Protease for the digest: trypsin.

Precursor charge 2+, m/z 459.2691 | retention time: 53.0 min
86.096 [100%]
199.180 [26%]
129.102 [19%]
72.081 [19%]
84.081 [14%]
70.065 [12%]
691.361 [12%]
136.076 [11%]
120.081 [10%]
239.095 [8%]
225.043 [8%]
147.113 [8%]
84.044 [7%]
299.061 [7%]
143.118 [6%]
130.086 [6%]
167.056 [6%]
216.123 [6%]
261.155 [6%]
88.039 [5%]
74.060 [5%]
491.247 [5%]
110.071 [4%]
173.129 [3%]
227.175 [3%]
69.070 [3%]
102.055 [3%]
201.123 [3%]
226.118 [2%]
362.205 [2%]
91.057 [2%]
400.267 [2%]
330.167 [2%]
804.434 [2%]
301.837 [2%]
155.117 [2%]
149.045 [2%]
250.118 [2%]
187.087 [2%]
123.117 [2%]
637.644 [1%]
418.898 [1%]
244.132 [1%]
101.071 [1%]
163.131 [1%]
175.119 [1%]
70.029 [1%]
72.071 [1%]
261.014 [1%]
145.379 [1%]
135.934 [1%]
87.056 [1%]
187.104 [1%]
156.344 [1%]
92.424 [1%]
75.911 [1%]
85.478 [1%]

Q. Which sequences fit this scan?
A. IISIETNK - 99%

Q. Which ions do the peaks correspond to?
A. 74.060 [immonium T]; 84.044 [immonium E-H2O]; 84.081 [immonium K-NH3]; 86.096 [immonium L/I]; 87.056 [immonium N]; 102.055 [immonium E]; 129.102 [y1-H2O+]; 130.086 [y1-NH3+]; 147.113 [y1+]; 173.129 [internal-IS-CO]; 199.180 [a2+]; 201.123 [internal-IS]; 227.175 [b2+]; 244.132 [y2-NH3+]; 261.155 [y2+]; 330.167 [internal-SIE]; 362.205 [y3+]; 491.247 [y4+]; 691.361 [y6+]

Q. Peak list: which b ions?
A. b2.

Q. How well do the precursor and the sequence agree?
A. The mass error is +0.8 ppm, as the calculated m/z is 459.2687.

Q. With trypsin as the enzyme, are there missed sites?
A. No.

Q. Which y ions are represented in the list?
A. y1, y2, y3, y4 and y6.